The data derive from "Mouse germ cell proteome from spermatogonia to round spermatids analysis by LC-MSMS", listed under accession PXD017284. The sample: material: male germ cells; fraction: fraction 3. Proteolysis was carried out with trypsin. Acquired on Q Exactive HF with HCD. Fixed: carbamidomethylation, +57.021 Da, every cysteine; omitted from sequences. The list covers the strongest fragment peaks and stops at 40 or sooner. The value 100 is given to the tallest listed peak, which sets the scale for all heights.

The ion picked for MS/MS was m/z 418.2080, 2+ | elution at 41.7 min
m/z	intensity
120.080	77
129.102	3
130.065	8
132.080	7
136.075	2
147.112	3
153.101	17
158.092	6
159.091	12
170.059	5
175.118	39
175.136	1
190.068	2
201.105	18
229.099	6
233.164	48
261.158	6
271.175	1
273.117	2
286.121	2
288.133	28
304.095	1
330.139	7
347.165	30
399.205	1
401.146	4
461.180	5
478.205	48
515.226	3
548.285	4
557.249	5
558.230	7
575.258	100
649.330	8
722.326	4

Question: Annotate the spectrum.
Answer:
175.118 y1
347.165 y3
478.205 y4
575.258 y5
288.133 y5^2
722.326 y6
261.158 b2
158.092 y1-NH3
273.117 y2-NH3
330.139 y3-NH3
461.180 y4-NH3
557.249 y5-H2O
558.230 y5-NH3
233.164 a2
201.105 PM-CO internal
229.099 PM internal
286.121 PMG internal
304.095 MGD internal
401.146 PMGD internal
120.080 immonium F

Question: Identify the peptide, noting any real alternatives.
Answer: IFPMGDR (99%)

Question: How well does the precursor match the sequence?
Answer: Calculated m/z: 418.2102; error: -5.2 ppm.